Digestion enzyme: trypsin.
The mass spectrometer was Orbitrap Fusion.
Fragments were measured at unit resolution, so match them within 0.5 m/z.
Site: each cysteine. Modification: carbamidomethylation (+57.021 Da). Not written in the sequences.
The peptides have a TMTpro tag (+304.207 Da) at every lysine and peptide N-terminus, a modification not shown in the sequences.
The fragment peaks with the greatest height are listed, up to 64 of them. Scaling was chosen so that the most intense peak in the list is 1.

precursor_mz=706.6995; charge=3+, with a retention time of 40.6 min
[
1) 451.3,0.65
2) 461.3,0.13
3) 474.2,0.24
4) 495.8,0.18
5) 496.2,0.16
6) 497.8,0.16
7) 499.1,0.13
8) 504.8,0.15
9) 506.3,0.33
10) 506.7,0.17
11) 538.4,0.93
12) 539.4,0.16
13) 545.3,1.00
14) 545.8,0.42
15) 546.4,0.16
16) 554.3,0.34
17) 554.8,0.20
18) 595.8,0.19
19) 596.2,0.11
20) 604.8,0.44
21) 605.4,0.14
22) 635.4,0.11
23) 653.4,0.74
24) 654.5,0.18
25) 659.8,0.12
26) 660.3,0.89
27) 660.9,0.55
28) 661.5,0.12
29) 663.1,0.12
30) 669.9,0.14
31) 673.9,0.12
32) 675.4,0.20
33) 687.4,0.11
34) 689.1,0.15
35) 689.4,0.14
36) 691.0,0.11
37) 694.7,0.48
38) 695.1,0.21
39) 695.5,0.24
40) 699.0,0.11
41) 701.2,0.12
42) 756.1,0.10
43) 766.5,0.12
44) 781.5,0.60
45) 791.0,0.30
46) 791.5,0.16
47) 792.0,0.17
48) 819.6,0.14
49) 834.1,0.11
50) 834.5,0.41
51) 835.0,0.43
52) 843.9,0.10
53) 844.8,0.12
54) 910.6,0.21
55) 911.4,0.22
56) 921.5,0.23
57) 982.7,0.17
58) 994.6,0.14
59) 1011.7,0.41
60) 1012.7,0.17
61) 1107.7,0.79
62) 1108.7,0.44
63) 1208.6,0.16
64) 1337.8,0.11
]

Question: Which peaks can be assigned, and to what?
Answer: [(451.3, "y1"), (495.8, "b7-H2O++"), (504.8, "b7++"), (506.3, "y6++"), (538.4, "y2"), (539.4, "y2 13C"), (545.3, "b8-H2O++"), (554.3, "b8++"), (595.8, "b9-H2O++"), (604.8, "b9++"), (635.4, "y3-H2O"), (653.4, "y3"), (654.5, "y3 13C"), (660.3, "b10-H2O++"), (781.5, "y4"), (791.0, "b12++"), (819.6, "y12-H2O++"), (834.5, "b13++"), (910.6, "y5"), (921.5, "b6"), (1011.7, "y6"), (1012.7, "y6 13C"), (1107.7, "b8"), (1108.7, "b8 13C"), (1208.6, "b9"), (1337.8, "b10")]

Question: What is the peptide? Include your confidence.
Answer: TGNSQESVTEQDSK, probability 99%

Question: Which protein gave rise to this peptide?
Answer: IGKC*02 (IGKC, A0AA48P8U3), residues 48 to 61 (not unique: other genes encoding it, 1).

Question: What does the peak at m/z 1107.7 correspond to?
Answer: Ion: b8. m/z: 1107.7. Corresponds to the first 8 residues (TGNSQESV), charge 1+.

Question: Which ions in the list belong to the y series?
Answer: y1, y2, y3, y4, y5 and y6.

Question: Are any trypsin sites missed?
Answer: Zero.